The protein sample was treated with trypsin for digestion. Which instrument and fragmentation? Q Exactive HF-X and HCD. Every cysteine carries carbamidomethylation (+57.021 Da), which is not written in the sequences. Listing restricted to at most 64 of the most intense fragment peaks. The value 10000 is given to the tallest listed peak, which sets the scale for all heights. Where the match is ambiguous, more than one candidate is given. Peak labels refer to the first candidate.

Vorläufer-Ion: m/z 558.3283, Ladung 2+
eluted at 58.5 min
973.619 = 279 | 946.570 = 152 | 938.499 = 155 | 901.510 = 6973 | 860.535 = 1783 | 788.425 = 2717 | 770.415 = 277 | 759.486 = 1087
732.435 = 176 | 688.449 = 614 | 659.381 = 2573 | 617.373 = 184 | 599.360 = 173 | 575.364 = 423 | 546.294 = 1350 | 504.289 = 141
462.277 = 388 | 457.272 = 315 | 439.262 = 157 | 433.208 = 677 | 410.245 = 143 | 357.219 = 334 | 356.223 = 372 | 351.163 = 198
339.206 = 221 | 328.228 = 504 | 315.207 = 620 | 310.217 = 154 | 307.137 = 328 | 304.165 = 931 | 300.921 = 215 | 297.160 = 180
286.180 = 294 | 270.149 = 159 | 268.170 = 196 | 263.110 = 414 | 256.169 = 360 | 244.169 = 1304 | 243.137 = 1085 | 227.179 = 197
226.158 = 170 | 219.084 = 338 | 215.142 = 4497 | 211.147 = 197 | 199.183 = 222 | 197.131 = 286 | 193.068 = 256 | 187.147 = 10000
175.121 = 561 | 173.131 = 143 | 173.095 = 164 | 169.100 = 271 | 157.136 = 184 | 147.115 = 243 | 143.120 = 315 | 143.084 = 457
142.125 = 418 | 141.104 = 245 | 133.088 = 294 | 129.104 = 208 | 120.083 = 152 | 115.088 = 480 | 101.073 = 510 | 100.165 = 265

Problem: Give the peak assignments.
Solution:
187.147  a2
901.510  y7
215.142  b2
788.425  y6
659.381  y5
546.294  y4
243.137  internal LE
304.165  y2
433.208  y3
175.121  y1
328.228  b3
356.223  internal ILE
457.272  b4
197.131  b2-H2O
770.415  y6-H2O
199.183  internal IL-CO
227.179  internal IL
439.262  b4-H2O
310.217  b3-H2O

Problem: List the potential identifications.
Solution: {"TILELLEER": "99%"}

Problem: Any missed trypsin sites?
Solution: No site was missed.

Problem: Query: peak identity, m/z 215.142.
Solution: The ion observed at m/z 215.142 is b2. It represents the first 2 residues (TI), charge 1+.

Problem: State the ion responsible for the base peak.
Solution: The peak at m/z 187.147 belongs to a2, i.e. the first 2 residues (TI), charge 1+, minus CO.